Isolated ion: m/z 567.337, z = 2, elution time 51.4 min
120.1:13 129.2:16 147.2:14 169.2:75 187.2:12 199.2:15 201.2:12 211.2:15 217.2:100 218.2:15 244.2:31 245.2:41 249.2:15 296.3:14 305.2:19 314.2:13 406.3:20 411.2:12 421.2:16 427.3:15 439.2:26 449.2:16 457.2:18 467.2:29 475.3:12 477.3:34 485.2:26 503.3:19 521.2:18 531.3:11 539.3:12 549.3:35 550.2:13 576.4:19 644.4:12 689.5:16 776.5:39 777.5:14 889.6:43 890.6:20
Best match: IMLSLVATSAK 99%
Chemical formula: C50H92N12O15S | Share of listed intensity explained: 48% | Backbone bonds with an ion: 9 of 10 | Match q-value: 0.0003 | Order not shown by the fragments: I1-M2
Assigned peaks: 147.2 y1 | 218.2 y2 | 305.2 y3 | 406.3 y4 | 477.3 y5 | 576.4 y6 | 689.5 y7 | 776.5 y8 | 889.6 y9 | 245.2 b2 | 129.2 y1-H2O | 201.2 y2-NH3 | 427.3 b4-H2O | 217.2 a2 | 777.5 y8 isotope | 890.6 y9 isotope

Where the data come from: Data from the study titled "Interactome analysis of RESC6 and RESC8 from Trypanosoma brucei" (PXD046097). Organism: Trypanosoma brucei. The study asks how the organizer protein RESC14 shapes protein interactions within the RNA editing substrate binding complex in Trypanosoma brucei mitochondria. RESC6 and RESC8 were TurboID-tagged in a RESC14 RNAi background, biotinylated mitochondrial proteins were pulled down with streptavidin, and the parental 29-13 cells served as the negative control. Recorded for this sample: strain: procyclic form 29-13; material: mitochondrial extract; extract: streptavidin pulldown of biotinylated proteins; genotype: RESC6-TurboID, RESC14 RNAi. Enzymatic digestion was performed using trypsin. The mass spectrometer used was Orbitrap Fusion Lumos, with HCD as the fragmentation method. MS2 resolution: low (0.5 m/z tolerance).